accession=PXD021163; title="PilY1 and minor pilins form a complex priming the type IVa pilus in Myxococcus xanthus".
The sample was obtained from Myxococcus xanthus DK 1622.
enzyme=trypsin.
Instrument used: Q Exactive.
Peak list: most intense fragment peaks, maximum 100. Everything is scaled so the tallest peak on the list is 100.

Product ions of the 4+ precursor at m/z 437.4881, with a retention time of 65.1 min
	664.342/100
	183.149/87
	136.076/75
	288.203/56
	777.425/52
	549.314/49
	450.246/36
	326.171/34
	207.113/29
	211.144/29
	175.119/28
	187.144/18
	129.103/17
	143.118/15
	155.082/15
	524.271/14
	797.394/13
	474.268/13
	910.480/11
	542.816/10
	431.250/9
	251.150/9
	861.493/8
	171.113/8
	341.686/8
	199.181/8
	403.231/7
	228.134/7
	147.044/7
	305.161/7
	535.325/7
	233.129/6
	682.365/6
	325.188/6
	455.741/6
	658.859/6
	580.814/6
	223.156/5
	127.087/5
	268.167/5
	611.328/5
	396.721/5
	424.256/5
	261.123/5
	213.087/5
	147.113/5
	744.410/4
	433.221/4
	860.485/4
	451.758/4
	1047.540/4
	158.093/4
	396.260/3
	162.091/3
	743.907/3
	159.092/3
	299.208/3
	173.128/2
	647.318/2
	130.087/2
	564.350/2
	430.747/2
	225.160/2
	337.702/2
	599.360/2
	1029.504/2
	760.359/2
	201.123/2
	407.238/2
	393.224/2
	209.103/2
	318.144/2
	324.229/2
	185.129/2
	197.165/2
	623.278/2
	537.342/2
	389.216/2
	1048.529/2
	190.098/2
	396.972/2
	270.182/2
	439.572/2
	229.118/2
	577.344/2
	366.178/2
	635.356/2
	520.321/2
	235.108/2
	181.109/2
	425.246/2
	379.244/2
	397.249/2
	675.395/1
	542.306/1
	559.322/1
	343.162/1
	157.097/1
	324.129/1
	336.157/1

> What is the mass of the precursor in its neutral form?
Neutral mass: 1745.923 Da; formula: (m/z − 1.00728) × 4.

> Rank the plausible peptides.
YPGLGVLHLDAHADLR
Estimated confidence: 99%

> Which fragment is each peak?
imm(Y) = 136.076; y1-NH3 = 158.093; y1 = 175.119; int. GLG = 228.134; a2 = 233.129; b2 = 261.123; int. PGL = 268.167; int. LGV = 270.182; y2 = 288.203; b3 = 318.144; int. DAH = 324.129; int. PGLG = 325.188; y6^2 = 341.686; int. HLD = 366.178; y15^4 = 396.721; y15^4 M+1 = 396.972; y3 = 403.231; int. GVLH = 407.238; int. PGLGV = 424.256; y12^3 = 439.572; y8^2 = 455.741; y4 = 474.268; y9^2 = 524.271; int. PGLGVL = 537.342; y10^2 = 580.814; y5 = 611.328; y12^2 = 658.859; y6 = 682.365; y14^2 = 743.907; y14^2 M+1 = 744.410; y7 = 797.394; y8 = 910.480; y9 = 1047.540